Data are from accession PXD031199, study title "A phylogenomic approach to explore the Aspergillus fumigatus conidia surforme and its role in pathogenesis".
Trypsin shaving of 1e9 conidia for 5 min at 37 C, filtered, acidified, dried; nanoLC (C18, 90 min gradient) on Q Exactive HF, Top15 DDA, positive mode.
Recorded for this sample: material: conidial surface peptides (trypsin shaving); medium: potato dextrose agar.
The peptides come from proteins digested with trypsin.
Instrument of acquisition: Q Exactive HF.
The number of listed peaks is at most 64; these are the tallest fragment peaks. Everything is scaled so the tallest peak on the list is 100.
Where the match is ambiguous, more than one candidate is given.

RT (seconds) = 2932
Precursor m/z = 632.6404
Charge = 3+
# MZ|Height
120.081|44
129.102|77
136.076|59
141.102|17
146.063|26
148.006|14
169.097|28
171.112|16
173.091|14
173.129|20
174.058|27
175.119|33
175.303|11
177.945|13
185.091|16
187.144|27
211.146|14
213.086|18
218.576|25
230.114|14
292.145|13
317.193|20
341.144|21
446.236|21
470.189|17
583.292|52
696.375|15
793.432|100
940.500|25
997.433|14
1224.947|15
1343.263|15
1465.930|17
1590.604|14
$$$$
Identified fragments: [(120.08, "immonium F"), (146.06, "a1"), (174.06, "b1"), (175.12, "y1"), (185.09, "int(PD-CO)"), (211.15, "int(PL)"), (213.09, "int(PD)"), (317.19, "y3"), (341.14, "int(PDQ)"), (446.24, "y4"), (470.19, "int(PDQE)"), (583.29, "y5"), (696.38, "y6"), (793.43, "y7"), (940.50, "y8")]
Peptide call: [Acetyl]-MNPDQEAKFPLHEAAR
Chance of being right: 99%
Competing matches: none close
PTMs: acetylation on the N-terminus
Calculated mass: 1894.8996 Da
Precursor mass error: -0.1 ppm
Bonds covered: 8 of 15
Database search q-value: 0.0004
Precursor neutral mass: 1894.899 Da
Stretches of unproven order: N2-K8